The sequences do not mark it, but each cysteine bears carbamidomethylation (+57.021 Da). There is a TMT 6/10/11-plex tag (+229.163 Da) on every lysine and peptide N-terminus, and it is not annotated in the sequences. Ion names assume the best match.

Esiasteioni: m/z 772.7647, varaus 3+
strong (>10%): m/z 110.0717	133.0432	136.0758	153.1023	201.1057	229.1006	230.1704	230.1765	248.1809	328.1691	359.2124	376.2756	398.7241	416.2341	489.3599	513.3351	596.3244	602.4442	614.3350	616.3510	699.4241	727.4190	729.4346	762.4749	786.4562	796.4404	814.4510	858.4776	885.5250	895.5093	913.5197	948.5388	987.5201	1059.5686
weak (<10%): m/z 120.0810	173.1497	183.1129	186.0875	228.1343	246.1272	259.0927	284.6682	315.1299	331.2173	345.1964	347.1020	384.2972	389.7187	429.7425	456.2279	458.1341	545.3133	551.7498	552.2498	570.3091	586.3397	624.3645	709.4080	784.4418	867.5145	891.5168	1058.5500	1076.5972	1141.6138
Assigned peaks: y(1) +K 376.28, y(2) +L 489.36, y(3) +L 602.44, y(4) +C 762.47, y(5) +E 891.52, y(6) +G 948.54, y(7) +Q 1076.60, b(1) +E 359.21, b(2) +G 416.23, b(4) +PT 614.34, b(5) +L 727.42, b(6) +S 814.45, b(7) +V 913.52, b(9) +PM 1141.61, y(7)-NH3 1059.57, b(4)-H2O 596.32, b(5)-H2O 709.41, b(6)-H2O 796.44, b(7)-H2O 895.51, a(1) 331.22, a(4) 586.34, a(5) 699.42, a(6) 786.46, a(7) 885.53, QG internal 186.09, PM-CO internal 201.11, VQ internal 228.13, PM internal 229.10, QGE internal 315.13, VPM internal 328.17, GEC internal 347.10, PMVQ internal 456.23, imm. C(cam) 133.04, cleaved tag 230.17
Candidate peptides:
#1 EGPTLSVPMVQGECLLK: confident
Theoretical neutral mass: 2315.2635 Da; Precursor error: +3.8 ppm; Intensity explained: 75%; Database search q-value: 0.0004; Measured neutral mass: 2315.272 Da; Order taken from the database: P3-T4, P8-M9

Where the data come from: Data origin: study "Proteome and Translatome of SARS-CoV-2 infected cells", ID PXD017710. Sample origin: Homo sapiens. Digestion of the proteins employed trypsin. The instrument in this experiment was Q Exactive HF; ions were fragmented by HCD.